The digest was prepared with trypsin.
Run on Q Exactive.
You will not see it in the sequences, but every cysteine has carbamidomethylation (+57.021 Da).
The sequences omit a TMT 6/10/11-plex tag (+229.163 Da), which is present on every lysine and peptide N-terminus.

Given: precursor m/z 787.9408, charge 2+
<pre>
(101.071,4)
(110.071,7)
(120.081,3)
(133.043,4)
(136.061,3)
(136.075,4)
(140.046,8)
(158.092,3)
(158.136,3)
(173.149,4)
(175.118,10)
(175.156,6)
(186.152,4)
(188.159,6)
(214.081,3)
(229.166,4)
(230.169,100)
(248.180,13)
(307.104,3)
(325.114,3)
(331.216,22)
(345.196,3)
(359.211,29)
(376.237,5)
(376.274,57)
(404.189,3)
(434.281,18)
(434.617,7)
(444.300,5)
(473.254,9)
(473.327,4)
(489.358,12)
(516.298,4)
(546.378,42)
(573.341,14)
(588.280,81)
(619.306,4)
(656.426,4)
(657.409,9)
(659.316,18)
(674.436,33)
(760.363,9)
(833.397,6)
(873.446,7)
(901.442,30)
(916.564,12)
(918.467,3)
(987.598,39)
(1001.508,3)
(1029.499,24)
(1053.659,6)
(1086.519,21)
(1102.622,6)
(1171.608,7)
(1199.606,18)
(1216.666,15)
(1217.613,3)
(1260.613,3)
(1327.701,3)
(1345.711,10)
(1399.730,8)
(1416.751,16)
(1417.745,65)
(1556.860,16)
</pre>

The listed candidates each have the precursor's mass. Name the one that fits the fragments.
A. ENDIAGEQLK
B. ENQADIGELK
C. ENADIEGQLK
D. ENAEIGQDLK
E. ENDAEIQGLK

Answer: E
The matched b and y ions number 10 for A, 8 for B, 13 for C, 9 for D and 16 for E.

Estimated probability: 99%
What each peak is: 101.071 (imm Q) | 230.169 (whole tag) | 331.216 (a1) | 359.211 (b1) | 376.274 (y1) | 473.254 (b2) | 489.358 (y2) | 546.378 (y3) | 588.280 (b3) | 656.426 (y4-18) | 657.409 (y4-17) | 659.316 (b4) | 674.436 (y4) | 873.446 (a6) | 901.442 (b6) | 916.564 (y6) | 987.598 (y7) | 1001.508 (a7) | 1029.499 (b7) | 1086.519 (b8) | 1102.622 (y8) | 1171.608 (a9) | 1199.606 (b9) | 1216.666 (y9)